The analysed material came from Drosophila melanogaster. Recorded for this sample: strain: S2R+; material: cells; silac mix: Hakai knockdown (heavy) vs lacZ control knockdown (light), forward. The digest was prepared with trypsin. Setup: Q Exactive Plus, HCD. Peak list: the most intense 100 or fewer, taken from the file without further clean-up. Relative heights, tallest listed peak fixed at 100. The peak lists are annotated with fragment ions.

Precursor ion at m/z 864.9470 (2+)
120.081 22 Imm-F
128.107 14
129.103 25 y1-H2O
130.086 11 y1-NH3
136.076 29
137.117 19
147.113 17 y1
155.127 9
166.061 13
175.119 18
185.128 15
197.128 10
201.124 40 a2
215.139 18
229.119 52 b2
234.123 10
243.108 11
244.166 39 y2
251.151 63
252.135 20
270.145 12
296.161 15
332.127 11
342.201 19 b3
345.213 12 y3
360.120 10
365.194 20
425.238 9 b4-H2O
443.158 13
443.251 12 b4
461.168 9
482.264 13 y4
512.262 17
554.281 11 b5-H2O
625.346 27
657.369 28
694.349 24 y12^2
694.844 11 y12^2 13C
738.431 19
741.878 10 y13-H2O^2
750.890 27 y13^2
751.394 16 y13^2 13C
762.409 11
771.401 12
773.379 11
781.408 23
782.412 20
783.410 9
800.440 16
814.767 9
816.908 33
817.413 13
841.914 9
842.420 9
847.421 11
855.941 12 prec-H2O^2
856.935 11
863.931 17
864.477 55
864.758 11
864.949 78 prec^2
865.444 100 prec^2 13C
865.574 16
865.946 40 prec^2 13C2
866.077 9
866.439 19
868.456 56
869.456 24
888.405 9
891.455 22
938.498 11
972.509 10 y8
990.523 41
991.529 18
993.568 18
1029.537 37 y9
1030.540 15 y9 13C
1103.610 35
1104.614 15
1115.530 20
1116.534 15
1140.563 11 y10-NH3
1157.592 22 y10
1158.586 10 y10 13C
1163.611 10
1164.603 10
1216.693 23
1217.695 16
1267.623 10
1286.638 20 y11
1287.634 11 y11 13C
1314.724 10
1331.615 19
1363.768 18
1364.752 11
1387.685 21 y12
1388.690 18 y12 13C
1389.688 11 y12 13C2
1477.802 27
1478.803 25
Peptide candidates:
1. DILTEQGFTEIHTPK	99%
Modifications: none
Molecular formula: C77H121N19O26
Explained intensity: 39%
Bond coverage: 10 of 14
Protein: Aspartate--tRNA ligase, cytoplasmic (AspRS, Q9XYM1)
Position in protein: 238-252
Species: Drosophila melanogaster
Neutral mass: 1727.879 Da